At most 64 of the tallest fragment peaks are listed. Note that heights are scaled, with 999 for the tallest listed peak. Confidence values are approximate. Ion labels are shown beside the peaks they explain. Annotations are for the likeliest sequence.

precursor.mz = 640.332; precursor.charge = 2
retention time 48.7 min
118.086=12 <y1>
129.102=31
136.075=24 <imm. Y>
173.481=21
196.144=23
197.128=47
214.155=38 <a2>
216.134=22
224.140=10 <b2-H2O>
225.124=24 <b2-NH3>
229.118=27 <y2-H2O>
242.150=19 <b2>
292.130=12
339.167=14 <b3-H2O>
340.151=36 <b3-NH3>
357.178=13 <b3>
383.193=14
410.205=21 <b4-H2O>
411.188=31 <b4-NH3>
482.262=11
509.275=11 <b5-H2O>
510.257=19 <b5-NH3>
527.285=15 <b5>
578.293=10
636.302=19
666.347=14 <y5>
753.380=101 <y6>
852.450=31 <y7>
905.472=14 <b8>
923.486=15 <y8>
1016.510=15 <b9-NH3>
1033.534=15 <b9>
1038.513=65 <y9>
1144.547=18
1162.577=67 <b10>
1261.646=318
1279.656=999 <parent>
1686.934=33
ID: QLDAVSKYQEV
Match confidence: 99%
Modifications: none | Share of listed intensity explained: 74% | Bond coverage: 8 of 10 | Protein match: Caprin-1 (CAPRIN1, Q14444) | Organism: Homo sapiens | Precursor neutral mass: 1278.649 Da | Residues the ladder does not order: Q1-L2, K7-Y8

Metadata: The sample is from Homo sapiens. Conditions of this sample: run type: fraction series; strain: SK-N-MC expressing HLA-A*02:01; material: cells; health: Ewing sarcoma; treatment: untreated; extract: HLA class I peptides (bb7.2 immunoprecipitation); fraction: 5. These are peptides measured without any protease digest. The instrument was Orbitrap Fusion.